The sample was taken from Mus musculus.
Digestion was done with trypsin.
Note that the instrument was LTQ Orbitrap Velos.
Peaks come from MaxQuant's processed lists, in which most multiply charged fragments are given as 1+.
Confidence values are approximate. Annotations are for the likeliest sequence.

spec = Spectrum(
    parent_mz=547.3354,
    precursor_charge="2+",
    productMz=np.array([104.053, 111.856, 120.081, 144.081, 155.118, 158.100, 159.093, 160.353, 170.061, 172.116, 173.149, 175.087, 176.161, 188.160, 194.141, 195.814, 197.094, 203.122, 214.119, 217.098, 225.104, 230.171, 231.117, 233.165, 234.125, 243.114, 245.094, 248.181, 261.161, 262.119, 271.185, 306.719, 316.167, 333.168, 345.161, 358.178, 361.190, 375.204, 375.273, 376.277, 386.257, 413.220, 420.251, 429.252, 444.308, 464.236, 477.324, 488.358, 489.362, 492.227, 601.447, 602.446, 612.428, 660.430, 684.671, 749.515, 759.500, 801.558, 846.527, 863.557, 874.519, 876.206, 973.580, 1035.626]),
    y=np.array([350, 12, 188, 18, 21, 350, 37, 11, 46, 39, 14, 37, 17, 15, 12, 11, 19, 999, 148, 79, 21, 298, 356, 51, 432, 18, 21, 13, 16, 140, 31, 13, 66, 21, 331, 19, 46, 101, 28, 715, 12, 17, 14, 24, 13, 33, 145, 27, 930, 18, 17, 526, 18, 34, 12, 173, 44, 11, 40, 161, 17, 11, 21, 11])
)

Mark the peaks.
  376.277 y1 +K[+229.1629]
  489.362 y2 +L
  602.446 y3 +L
  749.515 y4 +F
  863.557 y5 +N
  231.117 b2 +MV
  345.161 b3 +N
  492.227 b4 +F
  846.527 y5-NH3
  203.122 a2
  464.236 a4
  214.119 internal-VN
  233.165 internal-FL-CO
  234.125 internal-NF-CO
  261.161 internal-FL
  262.119 internal-NF
  361.190 internal-VNF
  375.204 internal-NFL
  104.053 M immonium
  120.081 F immonium
  230.171 intact tag

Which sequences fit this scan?
1) MVNFLLK[+229.1629], strong, 95%

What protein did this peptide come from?
Ankyrin-2 (Ank2, Q8C8R3), residues 743 to 749.

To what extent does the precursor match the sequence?
Against the calculated m/z of 547.3357, the error is -0.5 ppm.

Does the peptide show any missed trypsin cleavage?
No missed sites.

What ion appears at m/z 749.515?
The peak at m/z 749.515 is the ion y4, which here means the last 4 residues (FLLK), charge 1+.